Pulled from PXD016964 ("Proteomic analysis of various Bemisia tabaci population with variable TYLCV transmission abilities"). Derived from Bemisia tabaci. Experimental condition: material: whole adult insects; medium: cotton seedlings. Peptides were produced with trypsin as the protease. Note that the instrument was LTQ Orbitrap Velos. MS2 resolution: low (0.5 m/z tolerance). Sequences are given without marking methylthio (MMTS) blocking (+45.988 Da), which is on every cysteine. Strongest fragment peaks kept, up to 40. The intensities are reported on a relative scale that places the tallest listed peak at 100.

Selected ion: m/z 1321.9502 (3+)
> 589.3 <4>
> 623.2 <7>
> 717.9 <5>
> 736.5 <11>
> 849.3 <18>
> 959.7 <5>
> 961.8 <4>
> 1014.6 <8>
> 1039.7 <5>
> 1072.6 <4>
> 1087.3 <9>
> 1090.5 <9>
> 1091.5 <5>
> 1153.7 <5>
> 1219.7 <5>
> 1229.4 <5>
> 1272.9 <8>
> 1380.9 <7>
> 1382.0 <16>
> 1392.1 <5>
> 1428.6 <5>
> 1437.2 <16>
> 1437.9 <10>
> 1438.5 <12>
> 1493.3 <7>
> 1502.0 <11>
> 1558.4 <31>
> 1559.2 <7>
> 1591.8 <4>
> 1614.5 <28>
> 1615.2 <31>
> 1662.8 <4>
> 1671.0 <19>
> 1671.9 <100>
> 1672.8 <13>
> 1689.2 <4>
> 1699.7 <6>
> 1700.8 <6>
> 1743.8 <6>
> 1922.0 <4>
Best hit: KEVDEIYDNLDLDDKGYFETDEIIQ(+0.98)LLLGSSEDE [50%]; alternatively KEVDEIYDNLDLDDKGYFETDEIIQLLLGSSEDE as its M+1 isotope [15%]; alternatively KEVDEIYDN(+0.98)LDLDDKGYFETDEIIQLLLGSSEDE [10%]
Annotation (top candidate): 1615.2 (b27^2); 1558.4 (b26^2); 1671.0 (b28^2); 849.3 (y8); 1437.2 (b24^2); 1502.0 (b25^2); 736.5 (y7); 1087.3 (b18^2); 1380.9 (b23^2); 623.2 (y6); 1743.8 (b30^2); 1699.7 (b29^2); 1219.7 (b10); 1922.0 (y17-NH3); 1662.8 (y15)